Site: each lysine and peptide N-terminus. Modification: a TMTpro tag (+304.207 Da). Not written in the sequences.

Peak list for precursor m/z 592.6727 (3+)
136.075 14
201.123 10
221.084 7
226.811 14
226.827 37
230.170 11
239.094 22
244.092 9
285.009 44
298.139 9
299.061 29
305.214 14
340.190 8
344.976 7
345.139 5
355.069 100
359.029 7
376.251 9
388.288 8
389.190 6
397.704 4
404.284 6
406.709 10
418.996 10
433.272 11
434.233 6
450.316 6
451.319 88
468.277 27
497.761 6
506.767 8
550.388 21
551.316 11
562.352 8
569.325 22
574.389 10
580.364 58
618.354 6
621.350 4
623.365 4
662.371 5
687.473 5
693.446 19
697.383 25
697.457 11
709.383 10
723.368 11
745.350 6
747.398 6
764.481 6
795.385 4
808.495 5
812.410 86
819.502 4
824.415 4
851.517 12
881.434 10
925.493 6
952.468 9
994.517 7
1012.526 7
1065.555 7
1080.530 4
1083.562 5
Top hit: YTQDISALEK - 0.99
Bond coverage: 9 of 9
Neutral mass: 1774.996 Da
Fragment annotation:
- 451.319: y1+
- 580.364: y2+
- 693.446: y3+
- 764.481: y4+
- 851.517: y5+
- 468.277: b1+
- 569.325: b2+
- 697.383: b3+
- 812.410: b4+
- 925.493: b5+
- 1012.526: b6+
- 1083.562: b7+
- 562.352: y2-H2O+
- 551.316: b2-H2O+
- 795.385: b4-NH3+
- 994.517: b6-H2O+
- 1065.555: b7-H2O+
- 201.123: internal IS
- 244.092: internal QD
- 345.139: internal TQD
- 136.075: imm. Y
- 305.214: tag ion
Likely co-fragmented peptide: VIGITNEEAISTAR (3+), giving y4+ 434.233, b3+ 574.389, y6+ 618.354, b4+ 687.473, y7+ 747.398

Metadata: Proteins were subjected to digestion with trypsin. Instrument | Orbitrap Fusion Lumos.